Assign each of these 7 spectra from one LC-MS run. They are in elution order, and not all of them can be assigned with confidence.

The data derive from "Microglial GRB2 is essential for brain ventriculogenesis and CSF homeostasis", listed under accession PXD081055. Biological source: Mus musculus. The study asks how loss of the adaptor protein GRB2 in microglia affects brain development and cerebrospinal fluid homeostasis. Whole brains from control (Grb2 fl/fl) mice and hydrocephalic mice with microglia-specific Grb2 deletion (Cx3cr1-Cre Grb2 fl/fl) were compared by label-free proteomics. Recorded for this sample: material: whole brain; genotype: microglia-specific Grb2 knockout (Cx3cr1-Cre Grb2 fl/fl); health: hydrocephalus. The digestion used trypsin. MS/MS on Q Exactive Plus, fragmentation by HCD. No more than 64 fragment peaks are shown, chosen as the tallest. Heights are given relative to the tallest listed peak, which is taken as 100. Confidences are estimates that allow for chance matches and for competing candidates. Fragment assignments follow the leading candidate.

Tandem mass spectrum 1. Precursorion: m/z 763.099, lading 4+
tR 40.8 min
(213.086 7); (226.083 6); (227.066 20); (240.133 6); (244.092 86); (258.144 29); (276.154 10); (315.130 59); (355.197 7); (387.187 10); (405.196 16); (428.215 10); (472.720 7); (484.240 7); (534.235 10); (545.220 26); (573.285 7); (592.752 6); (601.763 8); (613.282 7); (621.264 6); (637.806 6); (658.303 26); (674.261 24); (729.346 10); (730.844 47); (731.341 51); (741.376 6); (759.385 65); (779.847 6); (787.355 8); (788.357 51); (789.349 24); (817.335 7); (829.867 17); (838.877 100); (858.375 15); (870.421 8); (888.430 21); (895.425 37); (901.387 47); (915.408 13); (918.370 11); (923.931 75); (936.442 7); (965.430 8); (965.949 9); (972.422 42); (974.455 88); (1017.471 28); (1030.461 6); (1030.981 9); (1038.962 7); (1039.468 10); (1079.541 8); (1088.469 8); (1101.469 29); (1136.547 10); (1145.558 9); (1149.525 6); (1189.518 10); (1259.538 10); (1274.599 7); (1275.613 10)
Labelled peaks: none
Best match: not identified
Neutral mass: 3048.367 Da

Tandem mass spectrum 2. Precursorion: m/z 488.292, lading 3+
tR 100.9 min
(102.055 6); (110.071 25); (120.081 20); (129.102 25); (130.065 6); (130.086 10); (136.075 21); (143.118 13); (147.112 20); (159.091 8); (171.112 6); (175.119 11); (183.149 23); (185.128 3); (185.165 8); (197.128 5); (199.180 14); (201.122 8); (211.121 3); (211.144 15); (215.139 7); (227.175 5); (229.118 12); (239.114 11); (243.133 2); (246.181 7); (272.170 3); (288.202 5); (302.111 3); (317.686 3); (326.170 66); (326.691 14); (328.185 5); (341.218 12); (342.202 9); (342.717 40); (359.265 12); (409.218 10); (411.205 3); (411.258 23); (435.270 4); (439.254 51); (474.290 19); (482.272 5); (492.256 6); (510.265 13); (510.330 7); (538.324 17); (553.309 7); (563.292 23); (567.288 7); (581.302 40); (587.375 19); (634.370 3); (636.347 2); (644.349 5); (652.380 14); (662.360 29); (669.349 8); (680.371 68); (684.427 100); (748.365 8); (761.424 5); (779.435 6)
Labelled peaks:
110.071 imm H
129.102 y1-H2O
130.086 y1-NH3
143.118 a2
147.112 y1
171.112 b2
183.149 int PL-CO
197.128 int VP
201.122 int LD-CO
211.144 int PL
215.139 int LT
229.118 int LD
239.114 int TH
246.181 y2
326.170 int PLD
328.185 int DLV
342.202 int LDL
342.717 y6²⁺
359.265 y3
409.218 b4
439.254 int PLDL
474.290 y4
482.272 a5
492.256 b5-H2O
510.265 b5
538.324 int PLDLV
553.309 a6
563.292 b6-H2O
581.302 b6
587.375 y5
652.380 a7
662.360 b7-H2O
680.371 b7
684.427 y6
761.424 b8-H2O
779.435 b8
Best match: GLTHTAVVPLDLVK (0.99)
Modifications: none
Elemental formula: C67H115N17O19
Neutral mass: 1461.854 Da

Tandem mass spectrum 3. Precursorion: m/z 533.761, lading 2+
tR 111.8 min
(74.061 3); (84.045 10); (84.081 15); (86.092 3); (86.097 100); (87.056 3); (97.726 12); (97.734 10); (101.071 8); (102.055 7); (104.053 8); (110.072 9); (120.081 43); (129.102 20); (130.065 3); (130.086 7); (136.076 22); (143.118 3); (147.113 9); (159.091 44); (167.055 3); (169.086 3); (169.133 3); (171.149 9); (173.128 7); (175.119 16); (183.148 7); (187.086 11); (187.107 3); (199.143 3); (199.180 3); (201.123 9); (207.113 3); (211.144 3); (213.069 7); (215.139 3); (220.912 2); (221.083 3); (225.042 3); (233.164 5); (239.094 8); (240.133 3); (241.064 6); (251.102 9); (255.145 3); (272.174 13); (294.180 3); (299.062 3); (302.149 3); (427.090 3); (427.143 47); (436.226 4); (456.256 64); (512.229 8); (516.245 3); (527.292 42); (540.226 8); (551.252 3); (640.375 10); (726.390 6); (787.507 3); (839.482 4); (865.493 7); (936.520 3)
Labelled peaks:
86.097 imm L/I
159.091 imm W
175.119 y1
213.069 a2
241.064 b2
255.145 y2-NH3
272.174 y2
427.143 b3
456.256 y4
512.229 a4
527.292 y5
540.226 b4
640.375 y6
Best match: C[+39.9949]PWLAPSPR (0.75)
Neutral mass: 1065.507 Da

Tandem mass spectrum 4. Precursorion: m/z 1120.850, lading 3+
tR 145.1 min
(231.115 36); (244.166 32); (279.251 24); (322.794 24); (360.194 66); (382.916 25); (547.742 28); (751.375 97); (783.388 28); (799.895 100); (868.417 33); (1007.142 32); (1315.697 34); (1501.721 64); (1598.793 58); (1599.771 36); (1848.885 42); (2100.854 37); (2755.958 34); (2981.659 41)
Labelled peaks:
751.375 y14²⁺
799.895 y15²⁺
1501.721 y14
1598.793 y15
Best match: LDVDAYC[+57.0215]PGDVEQELGPPPSVDEAANTLMTR picked at isotope +1 (0.55)
Neutral mass: 3359.528 Da (M+1 peak)

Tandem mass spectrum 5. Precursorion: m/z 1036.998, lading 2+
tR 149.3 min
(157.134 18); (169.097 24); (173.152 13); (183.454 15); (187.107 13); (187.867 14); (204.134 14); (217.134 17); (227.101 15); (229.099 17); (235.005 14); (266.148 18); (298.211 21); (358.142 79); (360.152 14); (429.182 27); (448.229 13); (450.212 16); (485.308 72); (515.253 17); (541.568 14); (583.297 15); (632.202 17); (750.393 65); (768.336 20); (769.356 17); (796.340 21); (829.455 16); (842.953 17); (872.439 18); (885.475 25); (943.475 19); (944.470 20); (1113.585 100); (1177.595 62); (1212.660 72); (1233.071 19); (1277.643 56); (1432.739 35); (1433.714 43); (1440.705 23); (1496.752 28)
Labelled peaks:
169.097 b2
429.182 b4
450.212 y3
796.340 b7
1177.595 y10
1212.660 y11-CH4SO
1496.752 y13
Best match: APMEFGYVGIDSILEQM[+15.9949]R picked at isotope +1 (0.75)
Neutral mass: 2071.981 Da (M+1 peak)

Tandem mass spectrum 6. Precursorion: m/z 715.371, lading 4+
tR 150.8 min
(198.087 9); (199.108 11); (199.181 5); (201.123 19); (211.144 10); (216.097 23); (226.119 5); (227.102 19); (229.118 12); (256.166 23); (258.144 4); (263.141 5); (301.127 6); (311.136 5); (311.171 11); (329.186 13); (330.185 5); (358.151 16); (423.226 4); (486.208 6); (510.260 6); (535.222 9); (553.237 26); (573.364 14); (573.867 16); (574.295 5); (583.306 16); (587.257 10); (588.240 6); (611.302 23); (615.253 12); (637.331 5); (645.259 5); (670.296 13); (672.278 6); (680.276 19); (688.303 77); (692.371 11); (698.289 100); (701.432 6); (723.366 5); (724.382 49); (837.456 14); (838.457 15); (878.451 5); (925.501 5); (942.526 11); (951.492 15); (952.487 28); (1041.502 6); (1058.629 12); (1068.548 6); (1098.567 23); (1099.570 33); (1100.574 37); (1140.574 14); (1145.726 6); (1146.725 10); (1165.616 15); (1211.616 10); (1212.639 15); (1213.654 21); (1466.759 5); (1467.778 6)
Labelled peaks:
198.087 int GGT-H2O
216.097 int GGT
256.166 b3
258.144 y2-H2O
423.226 y3
510.260 y4
574.295 y11-H2O²⁺
583.306 y11²⁺
611.302 y5
724.382 y6
837.456 y7
838.457 y7 iso1
1068.548 y10
1099.570 y20-NH3²⁺
1165.616 y11
1466.759 b15
Best match: AALAGGTTM[+15.9949]IIDHVVPEPGSSLLTSFEK picked at isotope +1 (0.90)
Modifications: oxidation on M9
Elemental formula: C126H205N31O42S
Neutral mass: 2857.455 Da (M+1 peak)

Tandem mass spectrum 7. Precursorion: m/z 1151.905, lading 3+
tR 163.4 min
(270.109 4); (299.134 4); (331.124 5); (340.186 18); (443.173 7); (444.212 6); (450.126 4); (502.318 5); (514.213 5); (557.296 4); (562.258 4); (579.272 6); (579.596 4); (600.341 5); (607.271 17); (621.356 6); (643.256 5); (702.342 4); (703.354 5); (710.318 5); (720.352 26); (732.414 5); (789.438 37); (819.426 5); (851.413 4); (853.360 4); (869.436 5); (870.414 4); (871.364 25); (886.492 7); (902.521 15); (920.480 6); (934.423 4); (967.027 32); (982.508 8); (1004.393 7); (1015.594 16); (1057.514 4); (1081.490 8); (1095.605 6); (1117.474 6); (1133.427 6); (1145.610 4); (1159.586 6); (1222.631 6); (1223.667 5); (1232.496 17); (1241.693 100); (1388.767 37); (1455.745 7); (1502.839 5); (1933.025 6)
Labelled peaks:
331.124 int SDQ
340.186 int PEL
444.212 int SDQL
502.318 y4
514.213 int PTEDA
607.271 b5
621.356 y11²⁺
643.256 int PTEDAE
702.342 b6-H2O
720.352 b6
732.414 y6
789.438 y7
819.426 b7
902.521 y8
1015.594 y9
1081.490 b9
1241.693 y11
1388.767 y12
Best match: YSDQLIVDM[+15.9949]PTEDAELDLFPELIGTEEIIK picked at isotope +1 (0.90)
Modifications: oxidation on M9
Elemental formula: C154H242N32O55S
Neutral mass: 3452.693 Da (M+1 peak)